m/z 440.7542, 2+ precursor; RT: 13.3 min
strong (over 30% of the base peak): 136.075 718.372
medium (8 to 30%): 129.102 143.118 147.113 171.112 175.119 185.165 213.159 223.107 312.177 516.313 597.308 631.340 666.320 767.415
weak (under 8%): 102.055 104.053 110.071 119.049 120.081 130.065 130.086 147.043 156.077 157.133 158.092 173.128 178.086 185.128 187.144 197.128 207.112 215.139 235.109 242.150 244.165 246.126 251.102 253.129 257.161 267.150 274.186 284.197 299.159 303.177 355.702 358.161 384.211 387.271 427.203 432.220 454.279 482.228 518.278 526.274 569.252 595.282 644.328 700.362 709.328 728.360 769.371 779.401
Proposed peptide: IGIAVDHR (confident)
Modifications: none
Molecular formula: C38H65N13O11
Precursor error: +1.4 ppm
Intensity explained: 26%
Bonds covered: 7 of 7
Precursor neutral mass: 879.494 Da
Termini: one end was not made by the enzyme
Assignments:
110.071  immonium H
143.118  a(2)
158.092  y(1)-NH3
171.112  b(2)
175.119  y(1)
242.150  internal GIA
284.197  b(3)
299.159  y(5)++
312.177  y(2)
355.702  y(6)++
384.211  y(7)++
427.203  y(3)
526.274  y(4)
597.308  y(5)
767.415  y(7)

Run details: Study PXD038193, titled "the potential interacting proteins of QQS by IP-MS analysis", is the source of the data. In terms of species, the sample is from Arabidopsis thaliana. Recorded for this sample: material: anthers; time: flower stage 12-15; genotype: QQS overexpression (35S:QQS-GFP); extract: anti-GFP immunoprecipitation. Protease: trypsin. The instrument in this experiment was LTQ; ions were fragmented by HCD.